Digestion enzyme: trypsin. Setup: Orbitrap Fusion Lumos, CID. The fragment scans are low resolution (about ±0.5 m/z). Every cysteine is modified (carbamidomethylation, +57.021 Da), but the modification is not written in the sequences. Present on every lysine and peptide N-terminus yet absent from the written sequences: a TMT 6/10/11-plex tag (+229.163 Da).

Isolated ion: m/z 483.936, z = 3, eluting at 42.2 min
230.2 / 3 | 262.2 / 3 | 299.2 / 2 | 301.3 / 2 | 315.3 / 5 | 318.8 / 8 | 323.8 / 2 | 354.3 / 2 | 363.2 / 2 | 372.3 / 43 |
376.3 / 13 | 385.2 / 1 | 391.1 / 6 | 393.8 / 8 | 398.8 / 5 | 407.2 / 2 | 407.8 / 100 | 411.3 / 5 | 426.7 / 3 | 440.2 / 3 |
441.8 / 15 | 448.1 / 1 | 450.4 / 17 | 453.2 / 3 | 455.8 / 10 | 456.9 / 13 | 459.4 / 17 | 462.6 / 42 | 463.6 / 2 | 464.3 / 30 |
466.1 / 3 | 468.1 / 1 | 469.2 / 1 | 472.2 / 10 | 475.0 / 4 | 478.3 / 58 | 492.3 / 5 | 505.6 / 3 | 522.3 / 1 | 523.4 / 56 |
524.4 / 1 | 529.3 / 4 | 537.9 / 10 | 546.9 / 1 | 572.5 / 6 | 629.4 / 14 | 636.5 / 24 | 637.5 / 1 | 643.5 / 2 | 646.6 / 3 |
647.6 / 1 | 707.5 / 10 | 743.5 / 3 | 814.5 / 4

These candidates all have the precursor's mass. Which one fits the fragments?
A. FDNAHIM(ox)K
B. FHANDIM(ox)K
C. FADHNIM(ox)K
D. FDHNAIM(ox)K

D

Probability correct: 0.99
Annotation: 262.2 -> y2²⁺, 315.3 -> b3²⁺, 318.8 -> y3²⁺, 372.3 -> b4²⁺, 376.3 -> y1, 398.8 -> b5-H2O²⁺, 407.8 -> b5²⁺, 411.3 -> y5²⁺, 464.3 -> a2 or b6²⁺, 478.3 -> p-H2O³⁺, 492.3 -> b2, 523.4 -> y2, 524.4 -> y2+i, 629.4 -> b3, 636.5 -> y3, 637.5 -> y3+i, 707.5 -> y4, 743.5 -> b4, 814.5 -> b5